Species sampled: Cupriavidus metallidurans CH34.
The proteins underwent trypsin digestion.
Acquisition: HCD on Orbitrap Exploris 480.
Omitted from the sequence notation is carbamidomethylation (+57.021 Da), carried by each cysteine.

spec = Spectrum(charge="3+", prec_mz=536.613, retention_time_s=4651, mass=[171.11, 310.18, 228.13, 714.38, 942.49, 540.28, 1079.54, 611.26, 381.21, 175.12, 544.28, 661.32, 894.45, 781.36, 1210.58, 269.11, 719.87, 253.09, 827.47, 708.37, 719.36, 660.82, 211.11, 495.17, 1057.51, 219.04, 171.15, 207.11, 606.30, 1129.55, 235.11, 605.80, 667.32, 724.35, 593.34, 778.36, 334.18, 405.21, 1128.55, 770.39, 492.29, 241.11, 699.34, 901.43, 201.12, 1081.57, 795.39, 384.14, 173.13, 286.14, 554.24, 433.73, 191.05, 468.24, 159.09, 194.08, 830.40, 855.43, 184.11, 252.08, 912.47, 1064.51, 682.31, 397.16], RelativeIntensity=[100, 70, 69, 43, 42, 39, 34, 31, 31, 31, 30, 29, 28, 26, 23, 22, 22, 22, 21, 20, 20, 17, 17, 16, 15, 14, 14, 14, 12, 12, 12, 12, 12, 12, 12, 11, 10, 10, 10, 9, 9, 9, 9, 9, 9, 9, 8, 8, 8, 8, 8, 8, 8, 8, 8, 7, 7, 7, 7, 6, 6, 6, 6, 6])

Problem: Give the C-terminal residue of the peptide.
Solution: It is lysine (K).

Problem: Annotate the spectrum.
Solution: y2 at 310.18 | y3 at 381.21 | y4 at 544.28 | y6 at 714.38 | y7 at 827.47 | y8 at 942.49 | y9 at 1079.54 | y9++ at 540.28 | y10 at 1210.58 | y10++ at 605.80 | y12++ at 719.36 | b2 at 171.11 | b7 at 781.36 | b8 at 894.45 | y11-H2O++ at 660.82 | y11-NH3++ at 661.32 | internal YA-CO at 207.11 | internal VQ at 228.13 | internal YA at 235.11 | internal MH-CO at 241.11 | internal HD at 253.09 | internal MH at 269.11 | internal DIG at 286.14 | internal GIY at 334.18 | internal MHD at 384.14 | internal QMH at 397.16 | internal GIYA at 405.21 | y10++ isotope at 606.30 | y12++ isotope at 719.87

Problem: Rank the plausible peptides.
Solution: {"AVVQMHDIGIYAYK": "very high"}

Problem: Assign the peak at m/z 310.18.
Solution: Ion y2 is the peak at m/z 310.18: the last 2 residues (YK), charge 1+.

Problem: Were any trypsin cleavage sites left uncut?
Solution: Zero missed sites.

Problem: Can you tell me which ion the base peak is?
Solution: The peak at m/z 171.11 comes from b2, that is, the first 2 residues (AV), charge 1+.

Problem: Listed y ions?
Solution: y2, y3, y4, y6, y7, y8, y9, y10 and y12.